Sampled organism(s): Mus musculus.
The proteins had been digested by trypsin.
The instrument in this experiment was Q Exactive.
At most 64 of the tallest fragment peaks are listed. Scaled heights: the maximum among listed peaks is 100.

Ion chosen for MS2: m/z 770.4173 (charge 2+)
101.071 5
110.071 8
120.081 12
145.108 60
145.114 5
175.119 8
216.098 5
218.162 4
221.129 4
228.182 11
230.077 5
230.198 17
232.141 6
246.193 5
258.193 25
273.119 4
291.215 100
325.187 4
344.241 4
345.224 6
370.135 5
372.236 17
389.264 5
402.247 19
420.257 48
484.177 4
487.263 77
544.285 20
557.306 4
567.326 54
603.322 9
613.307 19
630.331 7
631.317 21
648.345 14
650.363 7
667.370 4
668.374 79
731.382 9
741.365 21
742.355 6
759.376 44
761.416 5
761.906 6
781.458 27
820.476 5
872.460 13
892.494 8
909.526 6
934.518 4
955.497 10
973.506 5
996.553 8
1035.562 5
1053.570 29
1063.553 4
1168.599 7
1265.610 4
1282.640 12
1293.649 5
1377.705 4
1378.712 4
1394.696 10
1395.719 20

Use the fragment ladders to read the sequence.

Converting the precursor at m/z 770.4173 (2+) to neutral mass gives 1538.820 Da.

y series (read from the C-terminus; start 19.018, water plus a proton):
y1 291.215: +272.197 = K(+144.10)
y2 420.257: +129.042 = E
y3 567.326: +147.069 = F
y4 668.374: +101.048 = T
y5 781.458: +113.084 = L/I
y7 996.553: +215.095 = a gap (could be N + T, or Q + S, in either order)
y8 1053.570: +57.017 = G
y9 1168.599: +115.029 = D
y10 1282.640: +114.041 = N
Spacing between the final y ion and MH+: 257.19 = L/I with the terminal +144.10

The b ions, taken from the N-terminus, build up from a proton (1.007):
b1 258.193: +257.186 = L/I with the terminal +144.10
b2 372.236: +114.043 = N
b3 487.263: +115.027 = D
b4 544.285: +57.022 = G
b5 631.317: +87.032 = S
b6 759.376: +128.059 = Q
b7 872.460: +113.084 = L/I
b8 973.506: +101.046 = T
What remains between the final b ion and the whole peptide (MH+, less water)? 548.31 = a stretch of undetermined residues

With a calculated mass of 1538.818 Da, (+144.10)-LNDGSQITFEK(+144.10) is the matched peptide. The ladders do not distinguish L from I.

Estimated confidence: very strong
Identified fragments: y1+ (291.215), y4+ (668.374), b3+ (487.263), cleaved tag (145.108), y3+ (567.326), y2+ (420.257), b6+ (759.376), y8+ (1053.570), y5+ (781.458), b1+ (258.193), b6-H2O+ (741.365), b5+ (631.317), b4+ (544.285), y2-H2O+ (402.247), b5-H2O+ (613.307), a1+ (230.198), b2+ (372.236), b7+ (872.460), y10+ (1282.640), imm(F) (120.081), b8-H2O+ (955.497), a6+ (731.382), a5+ (603.322), y6-NH3+ (892.494), y7+ (996.553), y4-H2O+ (650.363), y9+ (1168.599), b6-NH3+ (742.355), prec-NH3++ (761.906), b8+ (973.506), imm(Q) (101.071), int(SQ) (216.098), int(ND) (230.077), y8-H2O+ (1035.562), prec-H2O++ (761.416), a2+ (344.241), int(GSQ) (273.119), y10-NH3+ (1265.610)